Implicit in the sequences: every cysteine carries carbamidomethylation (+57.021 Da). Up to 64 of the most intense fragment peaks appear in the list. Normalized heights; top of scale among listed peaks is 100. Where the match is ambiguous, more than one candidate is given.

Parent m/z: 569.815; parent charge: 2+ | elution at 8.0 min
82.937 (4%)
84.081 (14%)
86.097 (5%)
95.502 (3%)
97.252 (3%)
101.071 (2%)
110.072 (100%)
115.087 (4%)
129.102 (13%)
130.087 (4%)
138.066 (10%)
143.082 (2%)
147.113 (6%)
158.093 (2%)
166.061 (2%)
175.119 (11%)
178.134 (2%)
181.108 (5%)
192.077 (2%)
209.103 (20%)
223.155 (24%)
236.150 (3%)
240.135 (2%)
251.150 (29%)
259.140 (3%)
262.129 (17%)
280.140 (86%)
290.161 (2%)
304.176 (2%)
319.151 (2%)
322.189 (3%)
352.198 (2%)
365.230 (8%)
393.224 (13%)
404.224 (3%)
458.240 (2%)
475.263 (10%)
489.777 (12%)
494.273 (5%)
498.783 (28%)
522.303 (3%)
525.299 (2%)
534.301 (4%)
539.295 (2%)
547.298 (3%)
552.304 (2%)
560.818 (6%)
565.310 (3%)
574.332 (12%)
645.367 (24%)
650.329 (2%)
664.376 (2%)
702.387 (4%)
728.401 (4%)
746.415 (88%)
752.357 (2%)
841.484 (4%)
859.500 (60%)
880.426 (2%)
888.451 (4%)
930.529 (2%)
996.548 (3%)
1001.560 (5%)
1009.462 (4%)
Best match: HAQAIEAATVK
Confidence: very likely
Other possibilities: none
Molecular formula: C49H83N15O16
Intensity explained: 28%
Order taken from the database: Q3-E6, A7-V10
Peak identities: y1 147.11 | y9 930.53 | y10 1001.56 | b2 209.10 | b6 650.33 | y1-H2O 129.10 | y1-NH3 130.09 | y5-H2O^2+ 236.15 | y8-NH3^2+ 393.22 | b3-H2O 319.15 | a2 181.11 | precursor-H2O^2+ 560.82 | Imm-K-NH3 84.08 | Imm-L/I 86.10 | Imm-Q 101.07 | Imm-H 110.07

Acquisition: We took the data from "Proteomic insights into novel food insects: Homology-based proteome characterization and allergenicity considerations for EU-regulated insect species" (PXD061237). Six edible insect species were profiled by nanoflow LC-MS/MS to build homology-based protein databases and detect allergens. The design compares species rather than treatments. Sample conditions: material: dried whole insect powder. The protease used was trypsin. The peptides were measured on Q Exactive HF.